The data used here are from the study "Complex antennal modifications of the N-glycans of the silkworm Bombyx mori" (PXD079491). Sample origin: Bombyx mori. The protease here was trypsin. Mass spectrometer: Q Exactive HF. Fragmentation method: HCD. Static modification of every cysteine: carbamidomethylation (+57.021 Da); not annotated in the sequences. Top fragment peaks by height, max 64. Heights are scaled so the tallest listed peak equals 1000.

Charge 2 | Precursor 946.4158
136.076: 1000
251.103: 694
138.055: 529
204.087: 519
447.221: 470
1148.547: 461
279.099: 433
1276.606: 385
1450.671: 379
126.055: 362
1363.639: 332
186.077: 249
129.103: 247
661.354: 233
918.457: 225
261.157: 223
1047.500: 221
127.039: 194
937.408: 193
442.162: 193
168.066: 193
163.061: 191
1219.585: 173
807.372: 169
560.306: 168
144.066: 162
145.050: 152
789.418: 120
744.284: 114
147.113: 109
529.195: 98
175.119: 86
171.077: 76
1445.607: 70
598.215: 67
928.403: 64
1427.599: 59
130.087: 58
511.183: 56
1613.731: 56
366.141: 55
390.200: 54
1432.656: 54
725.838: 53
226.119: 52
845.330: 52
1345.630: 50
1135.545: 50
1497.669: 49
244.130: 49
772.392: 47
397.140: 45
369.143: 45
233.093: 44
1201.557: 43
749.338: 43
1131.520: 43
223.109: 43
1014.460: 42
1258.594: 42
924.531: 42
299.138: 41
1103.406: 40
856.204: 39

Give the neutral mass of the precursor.
It is 1890.817 Da, since (m/z − 1.00728) × 2 gives that value.

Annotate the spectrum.
147.113 [y1+ +K]; 261.157 [y2+ +N]; 390.200 [y3+ +E]; 447.221 [y4+ +G]; 560.306 [y5+ +L]; 661.354 [y6+ +T]; 789.418 [y7+ +Q]; 918.457 [y8+ +E]; 1047.500 [y9+ +E]; 1148.547 [y10+ +T]; 1219.585 [y11+ +A]; 1276.606 [y12+ +G]; 1363.639 [y13+ +S]; 1450.671 [y14+ +S]; 725.838 [y14++]; 1613.731 [y15+ +Y]; 807.372 [y15++]; 279.099 [b2+ +DY]; 442.162 [b3+ +Y]; 529.195 [b4+ +S]; 744.284 [b7+ +SGA]; 845.330 [b8+ +T]; 1445.607 [b13+]; 129.103 [y1-H2O+]; 130.087 [y1-NH3+]; 244.130 [y2-NH3+]; 772.392 [y7-NH3+]; 1131.520 [y10-NH3+]; 1258.594 [y12-H2O+]; 1345.630 [y13-H2O+]; 1432.656 [y14-H2O+]; 511.183 [b4-H2O+]; 598.215 [b5-H2O+]; 1427.599 [b13-H2O+]; 251.103 [a2+]; 937.408 [p-H2O++]; 136.076 [immonium Y]

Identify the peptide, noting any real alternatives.
DYYSSGATEEQTLGENK, 0.99

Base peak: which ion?
The peak at m/z 136.076 belongs to immonium Y, i.e. the immonium ion of tyrosine.

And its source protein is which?
(S)-2-hydroxy-acid oxidase (A0A8R1WG28), residues 24 to 40.